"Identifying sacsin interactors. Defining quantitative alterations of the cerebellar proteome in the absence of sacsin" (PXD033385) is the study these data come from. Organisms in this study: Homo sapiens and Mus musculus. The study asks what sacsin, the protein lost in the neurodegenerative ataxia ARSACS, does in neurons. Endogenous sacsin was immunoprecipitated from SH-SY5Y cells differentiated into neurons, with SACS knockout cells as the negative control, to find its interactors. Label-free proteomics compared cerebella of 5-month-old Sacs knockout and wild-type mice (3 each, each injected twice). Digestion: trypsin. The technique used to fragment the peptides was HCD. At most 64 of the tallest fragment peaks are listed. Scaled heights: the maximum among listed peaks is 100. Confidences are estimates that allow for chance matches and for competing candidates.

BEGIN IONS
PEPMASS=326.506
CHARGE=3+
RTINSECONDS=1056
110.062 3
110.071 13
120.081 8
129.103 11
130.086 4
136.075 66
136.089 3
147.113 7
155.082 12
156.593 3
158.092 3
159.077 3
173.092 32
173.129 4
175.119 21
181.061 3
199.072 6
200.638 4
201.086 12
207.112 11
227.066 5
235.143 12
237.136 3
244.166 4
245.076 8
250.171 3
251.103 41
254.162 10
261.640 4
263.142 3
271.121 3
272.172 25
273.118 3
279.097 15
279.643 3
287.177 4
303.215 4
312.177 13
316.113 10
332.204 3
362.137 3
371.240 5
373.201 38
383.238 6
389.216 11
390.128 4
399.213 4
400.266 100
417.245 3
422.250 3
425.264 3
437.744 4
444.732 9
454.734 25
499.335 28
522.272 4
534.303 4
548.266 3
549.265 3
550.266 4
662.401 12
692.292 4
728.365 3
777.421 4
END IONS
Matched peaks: 400.266: y3, 173.092: a2, 201.086: b2, 129.103: y1-H2O, 389.216: y6^2+, 120.081: immonium F, 147.113: y1, 383.238: y3-NH3, 200.638: y3^2+, 130.086: y1-NH3, 777.421: y6, 244.166: y2
Sequence: EAETFRPK
Posterior probability: 75%
Close rivals: nothing close
Measured neutral mass: 976.496 Da